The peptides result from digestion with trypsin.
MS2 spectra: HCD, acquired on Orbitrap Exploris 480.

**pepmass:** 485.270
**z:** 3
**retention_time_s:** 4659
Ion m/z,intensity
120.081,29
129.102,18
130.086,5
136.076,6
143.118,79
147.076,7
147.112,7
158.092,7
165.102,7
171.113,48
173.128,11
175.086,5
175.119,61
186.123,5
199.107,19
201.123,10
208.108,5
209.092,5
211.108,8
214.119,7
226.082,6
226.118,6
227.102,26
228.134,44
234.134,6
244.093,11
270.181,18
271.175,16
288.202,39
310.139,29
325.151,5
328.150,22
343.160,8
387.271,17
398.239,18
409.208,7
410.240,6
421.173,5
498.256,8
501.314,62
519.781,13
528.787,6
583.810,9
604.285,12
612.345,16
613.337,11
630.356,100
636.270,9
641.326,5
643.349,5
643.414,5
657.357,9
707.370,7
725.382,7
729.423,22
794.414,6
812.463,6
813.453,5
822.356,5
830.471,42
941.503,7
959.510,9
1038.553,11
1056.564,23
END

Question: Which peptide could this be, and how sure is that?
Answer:
1. AVVQPETVENVLR, probability 99%

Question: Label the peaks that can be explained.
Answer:
m/z 175.119: y1+
m/z 288.202: y2+
m/z 387.271: y3+
m/z 501.314: y4+
m/z 630.356: y5+
m/z 729.423: y6+
m/z 830.471: y7+
m/z 959.510: y8+
m/z 1056.564: y9+
m/z 528.787: y9++
m/z 171.113: b2+
m/z 270.181: b3+
m/z 398.239: b4+
m/z 725.382: b7+
m/z 158.092: y1-NH3+
m/z 271.175: y2-NH3+
m/z 612.345: y5-H2O+
m/z 812.463: y7-H2O+
m/z 941.503: y8-H2O+
m/z 1038.553: y9-H2O+
m/z 519.781: y9-H2O++
m/z 583.810: y10-H2O++
m/z 707.370: b7-H2O+
m/z 143.118: a2+
m/z 173.128: internal TV-CO
m/z 186.123: internal NV-CO
m/z 199.107: internal PE-CO
m/z 201.123: internal TV
m/z 209.092: internal PE-H2O
m/z 214.119: internal NV
m/z 226.082: internal EN-H2O
m/z 226.118: internal QP
m/z 227.102: internal PE
m/z 228.134: internal VQ
m/z 244.093: internal EN
m/z 310.139: internal PET-H2O
m/z 325.151: internal VEN-H2O
m/z 328.150: internal PET
m/z 343.160: internal VEN

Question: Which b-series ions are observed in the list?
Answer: b2, b3, b4 and b7.